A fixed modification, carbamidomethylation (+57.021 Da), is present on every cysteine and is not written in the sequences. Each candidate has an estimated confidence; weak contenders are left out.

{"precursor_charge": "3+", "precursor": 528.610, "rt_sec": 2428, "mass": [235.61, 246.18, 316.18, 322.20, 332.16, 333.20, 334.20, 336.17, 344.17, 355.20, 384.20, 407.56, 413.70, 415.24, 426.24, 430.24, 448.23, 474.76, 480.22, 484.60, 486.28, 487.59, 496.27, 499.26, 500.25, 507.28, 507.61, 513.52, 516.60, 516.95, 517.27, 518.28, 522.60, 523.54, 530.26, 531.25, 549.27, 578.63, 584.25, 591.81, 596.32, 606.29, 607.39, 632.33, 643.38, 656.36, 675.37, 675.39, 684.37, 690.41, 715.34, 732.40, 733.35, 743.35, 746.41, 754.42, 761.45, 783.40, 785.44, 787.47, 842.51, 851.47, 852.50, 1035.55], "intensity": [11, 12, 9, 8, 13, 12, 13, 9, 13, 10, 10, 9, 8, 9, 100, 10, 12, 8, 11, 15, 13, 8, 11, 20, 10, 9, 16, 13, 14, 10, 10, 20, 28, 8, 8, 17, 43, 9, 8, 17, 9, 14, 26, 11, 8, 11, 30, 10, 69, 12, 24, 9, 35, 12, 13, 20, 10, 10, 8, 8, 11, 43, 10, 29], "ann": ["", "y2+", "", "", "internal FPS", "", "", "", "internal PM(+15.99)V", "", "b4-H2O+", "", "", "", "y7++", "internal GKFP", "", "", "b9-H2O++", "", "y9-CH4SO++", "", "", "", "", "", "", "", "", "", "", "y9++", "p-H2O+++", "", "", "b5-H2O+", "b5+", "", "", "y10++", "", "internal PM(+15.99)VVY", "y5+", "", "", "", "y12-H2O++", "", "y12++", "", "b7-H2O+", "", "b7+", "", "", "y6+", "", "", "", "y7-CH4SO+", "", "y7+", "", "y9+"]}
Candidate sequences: {"DTGKFPSPM(+15.99)VVYVK": 0.99}
Mods: oxidation on M9 | Cleavages seen: 7 of 13 | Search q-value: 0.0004 | Source protein: Calcium-activated chloride channel regulator 1 (CLCA1, F1MGZ5) | Species: Bos taurus | Measured neutral mass: 1582.808 Da | Residues the ladder does not order: D1-T2, G3-K4, P6-S7, V10-Y12, V13-K14

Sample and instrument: Sample origin: Bos taurus. Conditions of this sample: material: feces; setting: rewilded free-ranging herd, forest and coastal foraging; extract: microbial cell protein, in-gel tryptic digest. Proteins were proteolysed with trypsin. Data acquired on timsTOF Pro.